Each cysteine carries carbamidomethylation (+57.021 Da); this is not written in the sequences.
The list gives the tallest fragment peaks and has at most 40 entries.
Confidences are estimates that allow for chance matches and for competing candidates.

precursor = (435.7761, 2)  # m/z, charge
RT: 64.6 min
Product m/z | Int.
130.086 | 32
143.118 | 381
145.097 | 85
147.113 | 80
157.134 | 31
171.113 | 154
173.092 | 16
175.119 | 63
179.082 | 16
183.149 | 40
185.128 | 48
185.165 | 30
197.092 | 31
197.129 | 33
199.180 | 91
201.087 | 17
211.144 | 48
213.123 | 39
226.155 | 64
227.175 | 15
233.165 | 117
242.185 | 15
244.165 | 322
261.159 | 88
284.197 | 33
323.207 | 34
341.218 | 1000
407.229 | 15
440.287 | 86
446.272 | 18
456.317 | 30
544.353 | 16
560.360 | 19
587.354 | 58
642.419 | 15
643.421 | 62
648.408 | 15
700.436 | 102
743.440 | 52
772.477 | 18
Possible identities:
* AVLFVPPK (0.99)
Precursor mass error: +0.2 ppm
Cleavages seen: 6 of 7
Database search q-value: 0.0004
Observed mass: 869.538 Da
Residues the ladder does not order: A1-V2
Assigned peaks: 130.086 -> y1-NH3, 143.118 -> a2, 147.113 -> y1, 171.113 -> b2, 197.129 -> internal VP, 226.155 -> y2-H2O, 233.165 -> internal LF-CO, 244.165 -> y2, 261.159 -> internal LF, 284.197 -> b3, 323.207 -> y3-H2O, 341.218 -> y3, 440.287 -> y4, 587.354 -> y5, 700.436 -> y6

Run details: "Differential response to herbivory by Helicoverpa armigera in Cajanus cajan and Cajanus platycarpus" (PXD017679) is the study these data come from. The sample comes from Cajanus cajan. Recorded for this sample: material: leaf. Peptides were generated by digestion with trypsin. Instrument: Q Exactive HF.